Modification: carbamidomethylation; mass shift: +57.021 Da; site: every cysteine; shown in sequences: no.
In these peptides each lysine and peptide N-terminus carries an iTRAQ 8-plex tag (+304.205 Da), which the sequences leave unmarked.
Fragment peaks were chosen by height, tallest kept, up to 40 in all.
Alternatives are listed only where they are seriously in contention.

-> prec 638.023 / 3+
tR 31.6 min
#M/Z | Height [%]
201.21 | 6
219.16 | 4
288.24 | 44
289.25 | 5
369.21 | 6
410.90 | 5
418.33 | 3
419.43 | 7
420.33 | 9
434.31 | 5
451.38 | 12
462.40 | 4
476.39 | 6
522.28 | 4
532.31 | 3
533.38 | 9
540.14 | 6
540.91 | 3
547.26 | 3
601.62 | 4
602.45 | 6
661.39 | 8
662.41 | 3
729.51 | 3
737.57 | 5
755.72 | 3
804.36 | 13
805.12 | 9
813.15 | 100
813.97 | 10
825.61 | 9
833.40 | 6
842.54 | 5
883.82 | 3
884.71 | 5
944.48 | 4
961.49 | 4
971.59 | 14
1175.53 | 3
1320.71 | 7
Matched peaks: 288.24 y2, 532.31 y4, 661.39 y5, 833.40 y7, 961.49 y8, 1175.53 y10, 737.57 b1, 369.21 b1^2, 476.39 b3^2, 755.72 b8^2, 813.15 b9^2, 944.48 y8-17, 804.36 b9-18^2 or b9-17^2, 662.41 y5 13C
Suggested sequence: KTIQGDEEDLR
Probability correct: 99%
Mods: only the fixed ones
Molecular formula: C67[13C]14H138N22[15N]2O28
Theoretical neutral mass: 1911.0523 Da
Intensity explained: 57%
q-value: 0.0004
Protein match: Alpha-soluble NSF attachment protein (Napa, P54921)
Protein positions: 285-295

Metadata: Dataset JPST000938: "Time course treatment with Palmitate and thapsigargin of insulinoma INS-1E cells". The sample originates from Rattus rattus. The protease here was trypsin. Which instrument and fragmentation? LTQ Orbitrap Velos and CID. Low-resolution MS/MS; allow 0.5 m/z on fragment masses.